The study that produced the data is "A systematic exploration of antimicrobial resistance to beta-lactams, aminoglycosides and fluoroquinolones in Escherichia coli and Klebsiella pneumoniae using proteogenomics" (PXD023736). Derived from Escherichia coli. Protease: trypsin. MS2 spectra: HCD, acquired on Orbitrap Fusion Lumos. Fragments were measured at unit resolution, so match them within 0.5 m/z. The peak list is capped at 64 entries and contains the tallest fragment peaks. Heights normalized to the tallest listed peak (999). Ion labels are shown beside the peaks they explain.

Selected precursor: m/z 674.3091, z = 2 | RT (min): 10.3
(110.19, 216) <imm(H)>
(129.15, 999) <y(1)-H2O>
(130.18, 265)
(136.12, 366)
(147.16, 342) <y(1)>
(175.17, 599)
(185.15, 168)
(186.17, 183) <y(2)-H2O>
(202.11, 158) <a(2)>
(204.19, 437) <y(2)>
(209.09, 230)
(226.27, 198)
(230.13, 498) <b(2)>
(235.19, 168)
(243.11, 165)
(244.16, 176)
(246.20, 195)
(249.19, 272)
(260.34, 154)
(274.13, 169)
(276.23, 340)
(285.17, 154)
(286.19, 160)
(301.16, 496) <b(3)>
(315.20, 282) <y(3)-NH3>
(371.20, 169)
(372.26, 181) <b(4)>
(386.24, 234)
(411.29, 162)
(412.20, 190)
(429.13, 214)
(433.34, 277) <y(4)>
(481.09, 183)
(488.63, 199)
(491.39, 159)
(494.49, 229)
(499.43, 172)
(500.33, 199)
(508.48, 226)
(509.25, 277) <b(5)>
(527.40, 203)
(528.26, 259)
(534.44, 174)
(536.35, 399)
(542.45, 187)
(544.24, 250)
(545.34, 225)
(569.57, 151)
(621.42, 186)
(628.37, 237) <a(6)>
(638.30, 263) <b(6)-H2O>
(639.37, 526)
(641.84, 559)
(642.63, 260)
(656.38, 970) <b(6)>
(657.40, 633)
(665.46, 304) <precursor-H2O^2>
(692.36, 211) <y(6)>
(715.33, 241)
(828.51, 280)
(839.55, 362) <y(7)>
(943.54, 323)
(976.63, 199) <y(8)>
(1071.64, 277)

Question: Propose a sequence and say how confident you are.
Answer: NDAAHFC[+57.0215]VTQGK
Chance of being right: 99%
Other contenders: none

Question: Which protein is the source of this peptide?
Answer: Uncharacterized protein (Z3251, A0A0H3JIG2), residues 88 to 99 (not unique: other genes encoding it, 2).

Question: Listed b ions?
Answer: b2, b3, b4, b5 and b6.

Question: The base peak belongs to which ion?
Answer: The ion y(1)-H2O accounts for m/z 129.15: the last residue (K), charge 1+ after loss of water.